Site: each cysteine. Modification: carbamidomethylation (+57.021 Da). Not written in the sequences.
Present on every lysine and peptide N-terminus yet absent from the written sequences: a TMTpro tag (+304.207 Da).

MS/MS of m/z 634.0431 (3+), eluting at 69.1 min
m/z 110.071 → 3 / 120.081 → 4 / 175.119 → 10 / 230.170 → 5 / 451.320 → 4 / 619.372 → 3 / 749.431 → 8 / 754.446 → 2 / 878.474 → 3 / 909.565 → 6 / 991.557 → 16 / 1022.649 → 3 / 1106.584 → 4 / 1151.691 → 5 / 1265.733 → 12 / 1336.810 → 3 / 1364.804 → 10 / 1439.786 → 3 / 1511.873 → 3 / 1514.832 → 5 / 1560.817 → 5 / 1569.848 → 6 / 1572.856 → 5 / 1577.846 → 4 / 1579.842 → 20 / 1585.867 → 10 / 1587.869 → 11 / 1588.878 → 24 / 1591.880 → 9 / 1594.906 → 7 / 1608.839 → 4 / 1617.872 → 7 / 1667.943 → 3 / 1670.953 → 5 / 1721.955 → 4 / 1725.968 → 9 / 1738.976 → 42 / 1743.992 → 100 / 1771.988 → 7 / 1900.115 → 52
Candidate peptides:
1. GKDIENVFTIR | 99%
Precursor mass error: -0.0 ppm; Matched intensity: 33%; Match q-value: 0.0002; Precursor neutral mass: 1899.107 Da
Fragment ions:
  175.119 y1 +R
  749.431 y6
  878.474 y7 +E
  991.557 y8 +I
  1106.584 y9 +D
  909.565 b3 +GKD
  1022.649 b4 +I
  1151.691 b5 +E
  1265.733 b6 +N
  1364.804 b7 +V
  1511.873 b8 +F
  1594.906 b9-H2O
  1336.810 a7
  1900.115 parent
  120.081 imm(F)

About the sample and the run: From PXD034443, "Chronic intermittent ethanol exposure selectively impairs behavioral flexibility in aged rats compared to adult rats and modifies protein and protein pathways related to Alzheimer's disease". Sample species: Rattus norvegicus. Sample details: material: hippocampus; time: young adult (8 weeks old at start); tmt mix: ethanol gavage and water gavage rats; fraction: 10. Proteolytic enzyme: trypsin. Instrument | Q Exactive HF.